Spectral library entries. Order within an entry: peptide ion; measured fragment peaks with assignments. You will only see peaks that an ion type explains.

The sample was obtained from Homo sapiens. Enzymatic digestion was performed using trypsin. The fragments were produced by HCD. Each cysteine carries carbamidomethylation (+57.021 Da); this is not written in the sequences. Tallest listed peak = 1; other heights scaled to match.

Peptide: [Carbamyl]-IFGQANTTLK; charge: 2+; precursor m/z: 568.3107
1) (101.071 | 0.08) (imm(Q))
2) (120.081 | 0.85) (imm(F))
3) (129.102 | 1.00) (a1)
4) (130.086 | 0.07) (y1-NH3)
5) (147.113 | 0.17) (y1)
6) (157.097 | 0.36) (b1)
7) (186.087 | 0.07) (int GQ)
8) (205.097 | 0.06) (int FG)
9) (260.198 | 0.07) (y2)
10) (304.165 | 0.07) (b2)
11) (333.156 | 0.06) (int FGQ)
12) (361.244 | 0.03) (y3)
13) (462.292 | 0.07) (y4)
14) (576.334 | 0.07) (y5)
15) (647.372 | 0.22) (y6)
16) (758.400 | 0.03) (y7-NH3)
17) (775.428 | 0.06) (y7)
18) (814.443 | 0.02) (y8-H2O)
19) (815.420 | 0.09) (y8-NH3)
20) (832.452 | 0.39) (y8)
21) (979.521 | 0.31) (y9)
Conf.: 99%